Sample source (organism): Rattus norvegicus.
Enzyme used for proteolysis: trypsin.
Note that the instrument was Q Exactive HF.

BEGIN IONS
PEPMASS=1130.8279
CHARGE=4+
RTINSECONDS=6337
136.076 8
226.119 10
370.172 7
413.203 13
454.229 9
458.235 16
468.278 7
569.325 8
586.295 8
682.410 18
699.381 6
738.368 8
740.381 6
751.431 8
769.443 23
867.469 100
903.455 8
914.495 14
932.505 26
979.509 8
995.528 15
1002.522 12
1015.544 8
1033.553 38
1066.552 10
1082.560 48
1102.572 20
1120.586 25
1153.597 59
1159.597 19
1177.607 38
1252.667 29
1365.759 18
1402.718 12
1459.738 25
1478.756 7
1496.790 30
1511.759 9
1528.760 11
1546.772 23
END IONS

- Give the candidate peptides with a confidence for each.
    [TMTpro]-YTLSYTSGPQGSPLSDPDIQITGNNIMLVASQPALQGPER 99%

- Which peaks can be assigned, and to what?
  867.469 y8
1153.597 y11
1082.560 y10
1033.553 b6
1177.607 b8
1496.790 y14
1252.667 y12
932.505 b5
1459.738 b11
1120.586 b7
769.443 b4
1546.772 b12
1102.572 b7-18
1159.597 b8-18
1365.759 y13
682.410 b3
458.235 y4
995.528 y9
914.495 b5-18
413.203 int(PLSD)
1402.718 b10
1528.760 b12-18
226.119 int(PQ)
454.229 int(PDIQ)
751.431 b4-18
569.325 b2
136.076 imm(Y)
1015.544 b6-18
586.295 y5
370.172 int(SGPQ)
468.278 b1
740.381 y14-17^2
699.381 y6

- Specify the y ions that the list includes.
  y4, y5, y6, y8, y9, y10, y11, y12, y13 and y14.

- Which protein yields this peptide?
  Heparan sulfate proteoglycan 2 (Hspg2, F1LTJ5), residues 1433 to 1472.